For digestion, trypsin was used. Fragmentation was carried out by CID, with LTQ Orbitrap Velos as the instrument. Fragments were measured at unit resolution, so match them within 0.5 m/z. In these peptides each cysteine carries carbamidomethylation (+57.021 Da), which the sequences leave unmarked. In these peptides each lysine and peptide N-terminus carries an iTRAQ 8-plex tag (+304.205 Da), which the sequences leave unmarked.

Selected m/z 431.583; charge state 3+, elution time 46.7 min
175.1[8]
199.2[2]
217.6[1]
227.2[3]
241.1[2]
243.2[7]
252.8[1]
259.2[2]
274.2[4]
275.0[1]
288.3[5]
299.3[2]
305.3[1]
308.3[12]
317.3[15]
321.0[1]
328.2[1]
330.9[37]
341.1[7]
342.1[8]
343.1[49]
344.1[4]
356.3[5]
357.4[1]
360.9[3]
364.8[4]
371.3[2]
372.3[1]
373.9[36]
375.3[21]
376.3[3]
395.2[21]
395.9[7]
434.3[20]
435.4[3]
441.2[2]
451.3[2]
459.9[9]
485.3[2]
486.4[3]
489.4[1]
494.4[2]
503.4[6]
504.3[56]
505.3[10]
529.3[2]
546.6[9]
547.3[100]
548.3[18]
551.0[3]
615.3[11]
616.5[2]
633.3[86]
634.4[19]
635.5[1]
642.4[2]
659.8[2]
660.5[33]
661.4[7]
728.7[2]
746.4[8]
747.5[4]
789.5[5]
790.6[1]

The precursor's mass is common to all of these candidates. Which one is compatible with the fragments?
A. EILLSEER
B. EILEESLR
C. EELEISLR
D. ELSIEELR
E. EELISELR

B. Matches (b and y ions) = 8 for A, 13 for B, 4 for C, 10 for D and 6 for E.

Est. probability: 0.99
Peak assignments: y1 at 175.1; y2 at 288.3; y3 at 375.3; y4 at 504.3; y5 at 633.3; y5++ at 317.3; y6 at 746.4; y6++ at 373.9; b1 at 434.3; b2 at 547.3; b3 at 660.5; b3++ at 330.9; b4 at 789.5; b4++ at 395.2; b5++ at 459.9; b6++ at 503.4; y5-H2O at 615.3; y5-H2O++ at 308.3; b7-H2O++ at 551.0; y3 M+1 at 376.3; b1 M+1 at 435.4; y4 M+1 at 505.3; b2 M+1 at 548.3; y5-H2O M+1 at 616.5; y5 M+1 at 634.4; b3 M+1 at 661.4; y6 M+1 at 747.5; b4 M+1 at 790.6